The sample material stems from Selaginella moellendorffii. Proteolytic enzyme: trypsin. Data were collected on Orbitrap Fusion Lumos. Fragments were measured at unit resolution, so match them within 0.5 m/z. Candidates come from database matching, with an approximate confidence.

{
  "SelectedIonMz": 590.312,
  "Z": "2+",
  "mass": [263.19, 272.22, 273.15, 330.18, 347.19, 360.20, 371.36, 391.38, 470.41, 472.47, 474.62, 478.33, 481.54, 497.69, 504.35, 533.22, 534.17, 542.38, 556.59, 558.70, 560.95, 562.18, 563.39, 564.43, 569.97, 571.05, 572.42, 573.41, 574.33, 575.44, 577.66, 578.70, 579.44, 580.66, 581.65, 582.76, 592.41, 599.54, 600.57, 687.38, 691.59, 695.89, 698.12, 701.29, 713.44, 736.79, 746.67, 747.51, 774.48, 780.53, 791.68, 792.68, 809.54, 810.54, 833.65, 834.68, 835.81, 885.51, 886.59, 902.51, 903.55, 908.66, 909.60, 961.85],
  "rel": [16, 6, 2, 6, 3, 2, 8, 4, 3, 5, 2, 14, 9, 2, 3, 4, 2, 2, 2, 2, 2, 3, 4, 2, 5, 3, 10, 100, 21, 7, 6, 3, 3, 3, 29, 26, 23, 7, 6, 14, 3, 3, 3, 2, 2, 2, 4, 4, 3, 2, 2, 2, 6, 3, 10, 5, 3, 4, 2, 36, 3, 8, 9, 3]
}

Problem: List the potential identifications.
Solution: FAQSFEVVPR, very high, 99%

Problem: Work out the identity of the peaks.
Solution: 581.65 = p-H2O^2+, 833.65 = y7, 481.54 = y8^2+, 908.66 = b8, 371.36 = y3, 599.54 = y5, 809.54 = b7, 834.68 = y7 M+1, 563.39 = b5-H2O, 746.67 = y6, 470.41 = y4, 810.54 = b7 M+1

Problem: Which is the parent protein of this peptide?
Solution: CCT-theta (SELMODRAFT_143104, D8R0W3), residues 443 to 452; it is shared, with other genes numbering 1.

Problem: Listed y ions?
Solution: y3, y4, y5, y6, y7 and y8.